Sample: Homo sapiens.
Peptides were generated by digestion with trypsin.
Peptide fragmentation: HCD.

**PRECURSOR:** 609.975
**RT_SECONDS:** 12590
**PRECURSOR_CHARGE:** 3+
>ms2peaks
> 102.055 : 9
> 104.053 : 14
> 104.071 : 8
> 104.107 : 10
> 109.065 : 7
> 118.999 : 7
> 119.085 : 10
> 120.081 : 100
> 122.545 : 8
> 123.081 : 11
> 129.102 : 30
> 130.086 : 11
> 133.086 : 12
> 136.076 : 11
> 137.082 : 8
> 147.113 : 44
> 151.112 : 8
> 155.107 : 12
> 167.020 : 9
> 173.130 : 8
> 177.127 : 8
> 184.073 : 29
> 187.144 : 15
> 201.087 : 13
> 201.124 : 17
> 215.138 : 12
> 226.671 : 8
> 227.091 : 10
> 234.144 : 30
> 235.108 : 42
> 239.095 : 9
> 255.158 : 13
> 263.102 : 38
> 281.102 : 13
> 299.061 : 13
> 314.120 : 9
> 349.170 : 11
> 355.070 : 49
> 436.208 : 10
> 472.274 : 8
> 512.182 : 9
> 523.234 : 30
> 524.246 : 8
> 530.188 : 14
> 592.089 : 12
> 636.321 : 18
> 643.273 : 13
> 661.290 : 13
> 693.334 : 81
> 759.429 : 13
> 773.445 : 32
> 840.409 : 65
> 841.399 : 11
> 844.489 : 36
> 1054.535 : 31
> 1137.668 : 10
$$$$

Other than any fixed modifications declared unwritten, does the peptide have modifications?
Modified: yes (deamidation on N15).

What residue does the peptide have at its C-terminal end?
K, that is, lysine.

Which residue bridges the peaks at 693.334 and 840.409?
The gap equals 147.075 and corresponds to phenylalanine (F), which has a residue mass of 147.068.

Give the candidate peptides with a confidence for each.
EAMTDIITLFGLSSN[+0.9840]SK
Match confidence: high

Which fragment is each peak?
y1 (147.11); y2 (234.14); y3 (349.17); y4 (436.21); y5 (523.23); y6 (636.32); y7 (693.33); y8 (840.41); y10 (1054.54); b2 (201.09); b6 (661.29); y1-H2O (129.10); y1-NH3 (130.09); y2-NH3(2+) (109.07); b3-H2O (314.12); b5-H2O (530.19); b6-H2O (643.27); a1 (102.06); internal LS-CO (173.13); internal IT-CO (187.14); internal LS (201.12); internal IT (215.14); Imm-M (104.05); Imm-F (120.08)

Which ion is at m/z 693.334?
m/z 693.334, ion y7, the last 7 residues (GLSSNSK), charge 1+.

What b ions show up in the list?
b2 and b6.

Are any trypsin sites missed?
Missed cleavages: none.